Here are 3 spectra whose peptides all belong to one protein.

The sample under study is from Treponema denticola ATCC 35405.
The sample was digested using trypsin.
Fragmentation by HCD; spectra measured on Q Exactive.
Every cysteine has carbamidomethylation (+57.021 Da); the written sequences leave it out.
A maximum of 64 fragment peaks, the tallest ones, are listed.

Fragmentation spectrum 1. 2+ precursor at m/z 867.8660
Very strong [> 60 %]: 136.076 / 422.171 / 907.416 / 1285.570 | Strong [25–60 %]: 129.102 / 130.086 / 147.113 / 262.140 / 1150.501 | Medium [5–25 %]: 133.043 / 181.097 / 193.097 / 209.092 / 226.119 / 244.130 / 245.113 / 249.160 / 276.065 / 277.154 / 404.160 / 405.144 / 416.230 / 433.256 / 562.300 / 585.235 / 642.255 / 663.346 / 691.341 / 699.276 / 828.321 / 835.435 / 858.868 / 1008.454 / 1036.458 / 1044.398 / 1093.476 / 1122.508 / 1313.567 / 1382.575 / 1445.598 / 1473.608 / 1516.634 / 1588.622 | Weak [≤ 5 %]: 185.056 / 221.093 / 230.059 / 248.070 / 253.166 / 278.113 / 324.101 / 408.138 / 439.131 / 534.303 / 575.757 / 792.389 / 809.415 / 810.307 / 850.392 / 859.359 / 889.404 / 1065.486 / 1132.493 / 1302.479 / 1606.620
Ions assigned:
ion	m/z
y1 +K	147.113
y2 +D	262.140
y3 +C	422.171
y4 +Y	585.235
y5 +G	642.255
y6 +G	699.276
y7 +E	828.321
y9 +TD	1044.398
y11 +EE	1302.479
b2 +YL	277.154
b3 +R	433.256
b4 +E	562.300
b5 +E	691.341
b6 +T	792.389
b7 +D	907.416
b8 +E	1036.458
b9 +G	1093.476
b10 +G	1150.501
b10^2	575.757
b11 +Y	1313.567
b12 +C	1473.608
b13 +D	1588.622
y1-H2O	129.102
y1-NH3	130.086
y2-H2O	244.130
y2-NH3	245.113
y3-H2O	404.160
y3-NH3	405.144
y7-H2O	810.307
b3-NH3	416.230
b7-H2O	889.404
b10-H2O	1132.493
a2	249.160
a4	534.303
a5	663.346
a9	1065.486
a10	1122.508
a11	1285.570
a12	1445.598
parent-H2O^2	858.868
parent-NH3^2	859.359
internal-GY-CO	193.097
internal-GY	221.093
internal-CD-CO	248.070
internal-CD	276.065
internal-GGY	278.113
internal-YC	324.101
internal-YCD	439.131
imm(C(cam))	133.043
imm(Y)	136.076
Candidate: YLREETDEGGYCDK
Confidence: confident, 99%

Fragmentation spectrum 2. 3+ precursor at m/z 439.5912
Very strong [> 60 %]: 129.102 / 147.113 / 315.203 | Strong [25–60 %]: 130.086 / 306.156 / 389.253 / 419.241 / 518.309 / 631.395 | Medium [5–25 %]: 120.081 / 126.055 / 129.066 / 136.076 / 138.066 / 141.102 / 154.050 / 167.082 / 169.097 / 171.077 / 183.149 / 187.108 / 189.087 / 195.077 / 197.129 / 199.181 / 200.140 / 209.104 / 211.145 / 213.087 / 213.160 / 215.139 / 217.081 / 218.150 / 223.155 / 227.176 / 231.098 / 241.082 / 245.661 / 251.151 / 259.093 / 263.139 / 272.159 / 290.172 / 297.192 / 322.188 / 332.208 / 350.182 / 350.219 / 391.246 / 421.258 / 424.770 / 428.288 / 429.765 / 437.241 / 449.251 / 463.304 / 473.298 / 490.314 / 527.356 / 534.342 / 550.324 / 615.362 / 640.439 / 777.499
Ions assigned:
ion	m/z
y1 +K	147.113
y2 +A	218.150
y3 +P	315.203
y4 +I	428.288
y5 +V	527.356
y6 +L	640.439
y7 +H	777.499
y7^2	389.253
y8^2 +A	424.770
y9^2 +P	473.298
b2 +EE	259.093
y1-H2O	129.102
y1-NH3	130.086
y2-H2O	200.140
y3-H2O	297.192
b2-H2O	241.082
a2	231.098
internal-PAH	306.156
internal-AHL	322.188
internal-HLV	350.219
internal-LPAH	419.241
internal-AHLV	421.258
internal-HLVI	463.304
internal-PAHLV	518.309
internal-PAHLVI	631.395
Candidate: EELPAHLVIPAK
Confidence: confident, 99%

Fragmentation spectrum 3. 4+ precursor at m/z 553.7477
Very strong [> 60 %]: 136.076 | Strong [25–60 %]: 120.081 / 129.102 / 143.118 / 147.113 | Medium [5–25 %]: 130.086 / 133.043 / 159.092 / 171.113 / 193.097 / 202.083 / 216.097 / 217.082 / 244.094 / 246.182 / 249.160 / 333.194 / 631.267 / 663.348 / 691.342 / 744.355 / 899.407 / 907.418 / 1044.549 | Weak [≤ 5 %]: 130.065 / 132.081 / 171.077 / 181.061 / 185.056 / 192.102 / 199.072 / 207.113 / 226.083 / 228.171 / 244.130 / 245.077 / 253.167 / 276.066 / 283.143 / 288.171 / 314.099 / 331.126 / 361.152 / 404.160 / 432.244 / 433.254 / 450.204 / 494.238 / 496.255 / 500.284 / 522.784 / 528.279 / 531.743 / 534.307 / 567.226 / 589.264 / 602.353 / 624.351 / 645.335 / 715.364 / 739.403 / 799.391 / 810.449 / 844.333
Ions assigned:
ion	m/z
y1 +K	147.113
y2 +W	333.194
y3 +Y	496.255
y4 +K	624.351
y6 +CD	899.407
y6^2	450.204
y7^2 +Y	531.743
b3 +YLR	433.254
b5 +EE	691.342
b7 +TD	907.418
y1-H2O	129.102
y1-NH3	130.086
a2	249.160
a5	663.348
internal-TD-H2O	199.072
internal-TD	217.082
internal-EGG-H2O	226.083
internal-EGG	244.094
internal-DK	244.130
internal-DE	245.077
internal-CD	276.066
internal-CDK	404.160
internal-LREE	528.279
internal-YCDK	567.226
imm(C(cam))	133.043
imm(Y)	136.076
imm(W)	159.092
Candidate: YLREETDEGGYCDKYWK
Confidence: confident, 99%

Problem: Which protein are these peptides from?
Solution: Surface antigen BspA, putative (TDE_2258, Q73KG0).

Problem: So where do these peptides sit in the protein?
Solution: EELPAHLVIPAK (78-89), YLREETDEGGYCDK (337-350), YLREETDEGGYCDKYWK (337-353).

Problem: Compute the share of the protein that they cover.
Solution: Coverage 8% (29/355 residues).